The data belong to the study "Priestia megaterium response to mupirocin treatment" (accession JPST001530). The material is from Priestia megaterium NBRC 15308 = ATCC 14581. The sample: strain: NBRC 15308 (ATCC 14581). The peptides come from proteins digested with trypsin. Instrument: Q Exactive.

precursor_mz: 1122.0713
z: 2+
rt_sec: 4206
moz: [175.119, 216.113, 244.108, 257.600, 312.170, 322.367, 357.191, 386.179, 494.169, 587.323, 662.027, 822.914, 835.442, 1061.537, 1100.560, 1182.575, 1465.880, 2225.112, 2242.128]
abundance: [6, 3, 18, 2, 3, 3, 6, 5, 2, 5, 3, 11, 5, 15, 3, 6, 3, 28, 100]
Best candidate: GWILENQANRPEFTAINNR
Probability correct: 90%
Modified residues: none
Molecular formula: C98H151N31O30
Theoretical neutral mass: 2242.1243 Da
Error: +1.7 ppm
Protein match: Ketol-acid reductoisomerase (NADP(+)) (ilvC, A0A0B6AX74)
Species: Priestia megaterium
Measured neutral mass: 2242.128 Da
Peak annotations:
175.12 y1
587.32 y5
835.44 y7
1061.54 y9
822.91 y14(2+)
244.11 b2
357.19 b3
386.18 y3-NH3
216.11 a2